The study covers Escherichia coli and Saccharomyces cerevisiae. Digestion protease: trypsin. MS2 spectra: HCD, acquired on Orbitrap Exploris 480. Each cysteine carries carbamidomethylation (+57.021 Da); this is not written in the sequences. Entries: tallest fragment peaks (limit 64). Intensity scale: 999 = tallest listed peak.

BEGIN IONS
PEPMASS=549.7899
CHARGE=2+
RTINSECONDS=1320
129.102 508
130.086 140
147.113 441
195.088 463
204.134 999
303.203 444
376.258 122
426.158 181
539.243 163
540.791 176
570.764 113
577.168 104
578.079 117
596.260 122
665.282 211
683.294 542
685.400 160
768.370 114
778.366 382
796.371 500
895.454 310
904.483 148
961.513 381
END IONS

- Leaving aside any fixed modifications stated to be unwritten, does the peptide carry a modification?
  No, none.

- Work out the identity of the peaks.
  y1 +K 147.113; y2 +G 204.134; y3 +V 303.203; y9 904.483; y10 +G 961.513; b2 +HG 195.088; b4 +CA 426.158; b5 +L 539.243; b6 +G 596.260; b7 +S 683.294; b8 +I 796.371; b9 +V 895.454; y1-H2O 129.102; y1-NH3 130.086; b7-H2O 665.282; b8-H2O 778.366; prec-H2O^2 540.791

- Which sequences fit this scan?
  HGCALGSIVGK, very high

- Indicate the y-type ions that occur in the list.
  y1, y2, y3, y9 and y10.

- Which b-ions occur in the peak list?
  b2, b4, b5, b6, b7, b8 and b9.

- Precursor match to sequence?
  m/z (calc) = 549.7899; error = +0.1 ppm.

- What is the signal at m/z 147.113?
  The peak at m/z 147.113 is assigned to y1, which represents the last residue (K), charge 1+.